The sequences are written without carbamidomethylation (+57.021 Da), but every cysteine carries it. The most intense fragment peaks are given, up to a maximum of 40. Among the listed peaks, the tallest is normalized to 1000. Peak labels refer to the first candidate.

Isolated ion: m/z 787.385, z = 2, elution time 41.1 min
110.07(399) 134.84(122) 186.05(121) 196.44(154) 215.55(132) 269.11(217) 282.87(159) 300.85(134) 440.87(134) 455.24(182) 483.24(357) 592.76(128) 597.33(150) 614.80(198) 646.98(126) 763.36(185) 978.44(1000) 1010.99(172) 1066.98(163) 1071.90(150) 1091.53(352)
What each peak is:
763.36	y_7
978.44	y_9 +SQ
1091.53	y_10 +I
614.80	y_11(2+) +H
483.24	b_4
455.24	a_4
269.11	int(MH)
110.07	imm(H)
Putative peptide: LTMHISQSDAESVR
Confidence in the match: very likely
Other candidates: none
Elemental formula: C64H108N20O24S | Theoretical neutral mass: 1572.7566 Da | Intensity explained: 61% | Bond coverage: 4 of 13 | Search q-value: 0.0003 | Protein: protein-arginine deiminase (PADI1, A0A671YIK1) | Position in protein: 216-229 | Species: Sparus aurata | Stretches of unproven order: L1-M3, S6-Q7, S8-R14

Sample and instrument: The sample was sourced from Sparus aurata. Recorded for this sample: material: skin mucus; treatment: hypoxia. Peptides were produced with trypsin as the protease. Source instrument: Q Exactive.